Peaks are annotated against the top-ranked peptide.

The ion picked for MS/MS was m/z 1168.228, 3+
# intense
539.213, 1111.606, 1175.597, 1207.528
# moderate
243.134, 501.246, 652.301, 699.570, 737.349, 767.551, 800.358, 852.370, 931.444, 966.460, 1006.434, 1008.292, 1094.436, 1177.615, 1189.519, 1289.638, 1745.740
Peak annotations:
737.349 y7
852.370 y8 +D
1175.597 y11 +PLL
1289.638 y12 +N
1094.436 b9
1207.528 b10 +L
1745.740 b14
800.358 b7-CH4SO
1189.519 b10-H2O
243.134 internal-IE
501.246 internal-PQFQ
539.213 internal-PYYD
652.301 internal-PYYDI
ID: EM[+15.9949]PQFQSETLPYYDIIELNPLLDSSAM[+15.9949]TPK
Certainty: 0.60
Neutral mass: 3501.662 Da

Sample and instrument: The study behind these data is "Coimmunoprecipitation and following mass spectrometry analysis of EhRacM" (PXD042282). The sample derives from Entamoeba histolytica HM-1:IMSS. Proteolysis: trypsin. Instrument of acquisition: Orbitrap Fusion Lumos.